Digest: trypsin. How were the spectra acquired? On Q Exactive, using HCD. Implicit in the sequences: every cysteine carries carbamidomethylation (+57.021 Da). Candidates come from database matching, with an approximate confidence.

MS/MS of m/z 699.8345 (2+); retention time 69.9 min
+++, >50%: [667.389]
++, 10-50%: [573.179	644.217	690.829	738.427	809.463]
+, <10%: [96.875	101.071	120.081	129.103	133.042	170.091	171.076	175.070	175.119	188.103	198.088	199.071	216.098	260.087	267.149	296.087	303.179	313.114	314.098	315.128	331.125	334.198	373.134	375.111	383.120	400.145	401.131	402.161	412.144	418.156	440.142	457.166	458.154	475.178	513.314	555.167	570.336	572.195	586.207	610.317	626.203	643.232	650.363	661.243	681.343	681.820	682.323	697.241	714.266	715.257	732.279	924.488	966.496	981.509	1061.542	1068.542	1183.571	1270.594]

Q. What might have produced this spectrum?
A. {"QSDSGDAAPGPLQR": "99%"}

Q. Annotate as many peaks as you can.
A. 175.119 is y1, 303.179 is y2, 513.314 is y4, 570.336 is y5, 667.389 is y6, 738.427 is y7, 809.463 is y8, 924.488 is y9, 981.509 is y10, 1068.542 is y11, 1183.571 is y12, 1270.594 is y13, 216.098 is b2, 331.125 is b3, 418.156 is b4, 475.178 is b5, 661.243 is b7, 732.279 is b8, 650.363 is y6-NH3, 198.088 is b2-H2O, 199.071 is b2-NH3, 313.114 is b3-H2O, 314.098 is b3-NH3, 400.145 is b4-H2O, 401.131 is b4-NH3, 457.166 is b5-H2O, 458.154 is b5-NH3, 572.195 is b6-H2O, 573.179 is b6-NH3, 643.232 is b7-H2O, 644.217 is b7-NH3, 714.266 is b8-H2O, 715.257 is b8-NH3, 101.071 is a1, 188.103 is a2, 690.829 is prec-H2O^2, 260.087 is internal-DSG, 315.128 is internal-GDAA

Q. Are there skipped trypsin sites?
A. It has none.

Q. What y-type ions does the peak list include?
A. y1, y2, y4, y5, y6, y7, y8, y9, y10, y11, y12 and y13.

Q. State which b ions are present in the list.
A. b2, b3, b4, b5, b7 and b8.